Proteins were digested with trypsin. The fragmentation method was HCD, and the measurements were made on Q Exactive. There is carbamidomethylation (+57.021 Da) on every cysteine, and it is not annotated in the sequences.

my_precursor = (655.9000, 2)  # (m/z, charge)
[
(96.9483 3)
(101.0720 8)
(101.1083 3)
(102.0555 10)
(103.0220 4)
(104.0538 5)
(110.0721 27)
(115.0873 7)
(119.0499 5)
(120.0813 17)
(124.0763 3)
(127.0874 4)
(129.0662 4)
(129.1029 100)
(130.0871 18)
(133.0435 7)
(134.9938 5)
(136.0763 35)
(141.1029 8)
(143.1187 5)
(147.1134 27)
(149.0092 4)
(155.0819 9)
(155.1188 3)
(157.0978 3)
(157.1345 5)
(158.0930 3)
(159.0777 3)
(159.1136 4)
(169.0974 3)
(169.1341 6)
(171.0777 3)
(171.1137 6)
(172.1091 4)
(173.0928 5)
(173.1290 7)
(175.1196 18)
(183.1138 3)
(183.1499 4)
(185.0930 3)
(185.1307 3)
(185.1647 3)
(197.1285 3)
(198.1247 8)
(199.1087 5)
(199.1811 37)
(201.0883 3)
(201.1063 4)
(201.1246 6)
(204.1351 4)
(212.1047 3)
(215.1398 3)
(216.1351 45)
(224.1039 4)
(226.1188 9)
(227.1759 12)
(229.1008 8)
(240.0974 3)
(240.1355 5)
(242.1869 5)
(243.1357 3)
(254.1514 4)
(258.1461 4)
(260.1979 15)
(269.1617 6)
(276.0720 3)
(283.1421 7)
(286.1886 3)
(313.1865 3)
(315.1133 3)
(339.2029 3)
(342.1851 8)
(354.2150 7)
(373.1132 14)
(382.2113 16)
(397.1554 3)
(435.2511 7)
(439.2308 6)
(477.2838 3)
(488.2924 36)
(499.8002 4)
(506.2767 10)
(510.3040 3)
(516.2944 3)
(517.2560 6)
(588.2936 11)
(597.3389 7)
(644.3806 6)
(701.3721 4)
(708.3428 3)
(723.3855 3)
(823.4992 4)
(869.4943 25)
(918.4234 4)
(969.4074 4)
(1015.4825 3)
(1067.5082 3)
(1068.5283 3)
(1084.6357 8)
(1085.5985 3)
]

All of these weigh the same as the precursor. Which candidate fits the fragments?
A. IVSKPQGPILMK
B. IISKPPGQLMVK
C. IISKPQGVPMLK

C, IISKPQGVPMLK. Matched fragment ions of the b and y series: 1 for A, 5 for B and 8 for C.

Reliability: almost certain, 99%
Peaks accounted for:
- Q immonium, 101.0720
- K immonium, 101.1083
- M immonium, 104.0538
- y1-H2O, 129.1029
- y1-NH3, 130.0871
- y1, 147.1134
- a2, 199.1811
- b2, 227.1759
- y2-H2O, 242.1869
- int. GVP, 254.1514
- y2, 260.1979
- int. PQG, 283.1421
- int. SKP, 313.1865
- int. PML, 342.1851
- int. KPQ, 354.2150
- int. PQGV, 382.2113
- y8^2, 435.2511
- y4, 488.2924
- y6, 644.3806
- b8, 823.4992
- y8, 869.4943